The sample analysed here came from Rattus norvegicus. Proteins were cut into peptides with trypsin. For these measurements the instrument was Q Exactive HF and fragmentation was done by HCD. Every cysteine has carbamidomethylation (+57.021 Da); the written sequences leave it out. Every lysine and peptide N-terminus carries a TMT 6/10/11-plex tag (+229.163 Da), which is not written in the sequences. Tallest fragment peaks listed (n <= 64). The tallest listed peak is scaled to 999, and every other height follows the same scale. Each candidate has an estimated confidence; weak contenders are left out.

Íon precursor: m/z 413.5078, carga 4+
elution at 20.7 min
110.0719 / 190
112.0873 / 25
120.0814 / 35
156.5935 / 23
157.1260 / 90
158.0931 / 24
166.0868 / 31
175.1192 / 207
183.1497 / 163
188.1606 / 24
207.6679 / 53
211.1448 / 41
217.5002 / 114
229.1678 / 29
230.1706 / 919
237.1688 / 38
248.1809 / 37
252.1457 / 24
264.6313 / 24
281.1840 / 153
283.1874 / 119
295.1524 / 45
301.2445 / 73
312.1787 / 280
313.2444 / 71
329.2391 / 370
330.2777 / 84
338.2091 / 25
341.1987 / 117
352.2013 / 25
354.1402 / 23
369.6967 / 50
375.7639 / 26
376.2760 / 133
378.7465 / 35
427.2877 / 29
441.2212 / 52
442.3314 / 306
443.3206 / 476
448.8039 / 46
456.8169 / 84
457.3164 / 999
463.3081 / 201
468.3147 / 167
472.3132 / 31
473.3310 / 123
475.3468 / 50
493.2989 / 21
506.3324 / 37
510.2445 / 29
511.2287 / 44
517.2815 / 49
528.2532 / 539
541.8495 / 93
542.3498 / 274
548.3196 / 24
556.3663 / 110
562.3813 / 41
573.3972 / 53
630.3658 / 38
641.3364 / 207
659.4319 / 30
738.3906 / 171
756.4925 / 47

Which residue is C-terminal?
It is arginine (R).

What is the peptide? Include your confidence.
VINKPISEHR
Est. probability: 0.99

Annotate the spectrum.
- 175.12: y1
- 312.18: y2
- 156.59: y2^2+
- 441.22: y3
- 528.25: y4
- 264.63: y4^2+
- 641.34: y5
- 738.39: y6
- 369.70: y6^2+
- 329.24: b1
- 556.37: b3
- 457.32: b4^2+
- 562.38: b6^2+
- 158.09: y1-17
- 295.15: y2-17
- 510.24: y4-18
- 511.23: y4-17
- 448.80: b4-17^2+
- 301.24: a1
- 183.15: internal PI-28
- 211.14: internal PI
- 354.14: internal SEH
- 110.07: immonium H
- 112.09: immonium R-17
- 230.17: tag ion